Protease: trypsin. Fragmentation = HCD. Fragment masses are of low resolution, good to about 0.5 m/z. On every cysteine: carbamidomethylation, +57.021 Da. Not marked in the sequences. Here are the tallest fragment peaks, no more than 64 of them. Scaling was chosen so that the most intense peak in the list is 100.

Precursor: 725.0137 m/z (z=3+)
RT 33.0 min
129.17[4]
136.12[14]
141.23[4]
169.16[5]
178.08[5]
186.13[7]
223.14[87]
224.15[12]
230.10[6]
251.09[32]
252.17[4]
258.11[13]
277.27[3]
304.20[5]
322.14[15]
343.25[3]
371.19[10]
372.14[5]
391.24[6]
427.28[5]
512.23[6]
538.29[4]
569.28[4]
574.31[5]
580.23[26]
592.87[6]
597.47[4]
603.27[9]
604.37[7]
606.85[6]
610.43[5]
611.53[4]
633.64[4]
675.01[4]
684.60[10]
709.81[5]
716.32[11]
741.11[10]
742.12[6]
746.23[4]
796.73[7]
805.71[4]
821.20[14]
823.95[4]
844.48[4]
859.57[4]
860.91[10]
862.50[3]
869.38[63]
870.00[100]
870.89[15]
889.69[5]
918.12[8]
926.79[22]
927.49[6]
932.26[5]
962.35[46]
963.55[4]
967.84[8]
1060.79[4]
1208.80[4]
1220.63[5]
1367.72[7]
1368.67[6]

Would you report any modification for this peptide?
Modifications to report: none.

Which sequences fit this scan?
SYANPCIFCSEKLGRNEK
Confidence: 99%

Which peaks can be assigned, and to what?
603.27 = y5; 716.32 = y6; 844.48 = y7; 1220.63 = y10; 1367.72 = y11; 684.60 = y11++; 741.11 = y12++; 821.20 = y13++; 869.38 = y14++; 580.23 = y14+++; 926.79 = y15++; 962.35 = y16++; 251.09 = b2; 322.14 = b3; 129.17 = y1-H2O; 258.11 = y2-H2O; 304.20 = b3-H2O; 223.14 = a2; 860.91 = y14-NH3++ or y14-H2O++; 136.12 = imm. Y; 1368.67 = y11 isotope

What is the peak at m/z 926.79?
That peak, m/z 926.79, is y15++: the last 15 residues (NPCIFCSEKLGRNEK), charge 2+.

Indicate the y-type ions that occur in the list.
y5, y6, y7, y10, y11, y12, y13, y14, y15 and y16.

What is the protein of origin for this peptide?
Sperm-associated acrosin inhibitor (P26461), residues 62 to 79 (other genes whose proteins hold it: 20).

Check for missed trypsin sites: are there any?
2 skipped, after K12 and R15.